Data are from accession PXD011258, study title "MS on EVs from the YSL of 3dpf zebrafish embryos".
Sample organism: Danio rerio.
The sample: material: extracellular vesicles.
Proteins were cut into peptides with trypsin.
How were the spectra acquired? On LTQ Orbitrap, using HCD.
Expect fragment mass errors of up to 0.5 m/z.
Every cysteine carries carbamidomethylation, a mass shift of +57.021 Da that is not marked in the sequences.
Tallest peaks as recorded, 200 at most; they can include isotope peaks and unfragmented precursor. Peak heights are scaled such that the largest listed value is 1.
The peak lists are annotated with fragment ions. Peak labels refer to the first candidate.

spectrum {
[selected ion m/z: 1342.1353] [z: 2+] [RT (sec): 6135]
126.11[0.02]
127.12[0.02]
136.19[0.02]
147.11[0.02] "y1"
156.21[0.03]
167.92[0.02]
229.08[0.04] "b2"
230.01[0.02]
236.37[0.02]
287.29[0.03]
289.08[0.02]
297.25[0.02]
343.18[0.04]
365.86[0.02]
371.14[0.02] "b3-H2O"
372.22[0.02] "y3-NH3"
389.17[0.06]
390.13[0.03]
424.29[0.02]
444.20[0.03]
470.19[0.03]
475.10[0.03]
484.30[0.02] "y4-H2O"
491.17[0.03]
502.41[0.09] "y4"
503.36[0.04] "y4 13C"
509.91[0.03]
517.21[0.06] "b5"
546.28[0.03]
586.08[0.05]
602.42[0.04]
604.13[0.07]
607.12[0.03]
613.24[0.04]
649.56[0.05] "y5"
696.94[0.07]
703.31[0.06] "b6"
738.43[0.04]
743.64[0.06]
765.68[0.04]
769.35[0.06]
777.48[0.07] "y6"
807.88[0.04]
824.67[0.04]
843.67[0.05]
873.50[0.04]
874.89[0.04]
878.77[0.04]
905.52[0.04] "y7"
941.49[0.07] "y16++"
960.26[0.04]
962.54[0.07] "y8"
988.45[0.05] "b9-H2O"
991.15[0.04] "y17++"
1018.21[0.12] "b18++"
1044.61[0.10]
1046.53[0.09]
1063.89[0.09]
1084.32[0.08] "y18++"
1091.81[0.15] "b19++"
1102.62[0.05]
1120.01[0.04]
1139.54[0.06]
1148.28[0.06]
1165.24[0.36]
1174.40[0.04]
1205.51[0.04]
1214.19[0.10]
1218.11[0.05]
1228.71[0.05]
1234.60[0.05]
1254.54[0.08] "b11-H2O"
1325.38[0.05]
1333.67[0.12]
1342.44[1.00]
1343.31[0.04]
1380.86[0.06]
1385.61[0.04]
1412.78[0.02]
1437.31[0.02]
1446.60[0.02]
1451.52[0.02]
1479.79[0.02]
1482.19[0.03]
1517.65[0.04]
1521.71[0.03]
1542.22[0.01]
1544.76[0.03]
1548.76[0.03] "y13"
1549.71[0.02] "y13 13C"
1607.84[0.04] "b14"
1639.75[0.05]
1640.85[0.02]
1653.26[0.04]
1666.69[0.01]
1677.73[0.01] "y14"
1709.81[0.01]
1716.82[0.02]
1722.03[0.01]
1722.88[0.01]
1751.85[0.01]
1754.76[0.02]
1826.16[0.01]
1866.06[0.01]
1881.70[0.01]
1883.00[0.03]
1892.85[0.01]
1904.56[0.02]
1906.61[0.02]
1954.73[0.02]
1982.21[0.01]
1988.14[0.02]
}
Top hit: VECGAWVGFEHSTFNGQQFILEK (prob. 0.99)
Elemental formula: C122H175N31O36S; Monoisotopic mass: 2682.2537 Da; Bonds covered: 13 of 22; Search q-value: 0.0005; Precursor neutral mass: 2682.256 Da